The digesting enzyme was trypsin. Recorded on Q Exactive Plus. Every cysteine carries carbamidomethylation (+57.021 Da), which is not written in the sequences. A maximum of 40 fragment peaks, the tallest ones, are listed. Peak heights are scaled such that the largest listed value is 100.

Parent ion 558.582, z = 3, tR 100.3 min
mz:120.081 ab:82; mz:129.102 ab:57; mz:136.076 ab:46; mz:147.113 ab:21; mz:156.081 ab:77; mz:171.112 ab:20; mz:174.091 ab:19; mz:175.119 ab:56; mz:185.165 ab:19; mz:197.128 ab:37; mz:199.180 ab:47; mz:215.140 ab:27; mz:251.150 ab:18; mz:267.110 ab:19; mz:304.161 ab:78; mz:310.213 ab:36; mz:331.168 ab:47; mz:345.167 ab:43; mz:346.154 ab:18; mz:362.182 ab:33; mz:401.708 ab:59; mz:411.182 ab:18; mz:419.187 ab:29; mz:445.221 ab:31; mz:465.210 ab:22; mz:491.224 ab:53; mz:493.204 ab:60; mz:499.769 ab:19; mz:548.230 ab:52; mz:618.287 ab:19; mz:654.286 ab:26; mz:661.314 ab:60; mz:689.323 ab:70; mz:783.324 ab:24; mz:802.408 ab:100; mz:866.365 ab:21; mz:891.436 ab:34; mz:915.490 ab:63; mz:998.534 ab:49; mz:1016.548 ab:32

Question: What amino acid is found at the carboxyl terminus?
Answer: That is arginine (R).

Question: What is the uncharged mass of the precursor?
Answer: In daltons, 1672.724, from (m/z − 1.00728) × 3.

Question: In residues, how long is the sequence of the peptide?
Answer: 13 residues long.

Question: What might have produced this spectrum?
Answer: [Gln->pyro-Glu]-QLHEYETELEDER, 0.99

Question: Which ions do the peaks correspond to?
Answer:
175.119	y(1)
304.161	y(2)
419.187	y(3)
548.230	y(4)
661.314	y(5)
362.182	b(3)
491.224	b(4)
654.286	b(5)
783.324	b(6)
866.365	b(7)-H2O
197.128	a(2)
136.076	imm(Y)

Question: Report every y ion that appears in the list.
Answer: y1, y2, y3, y4 and y5.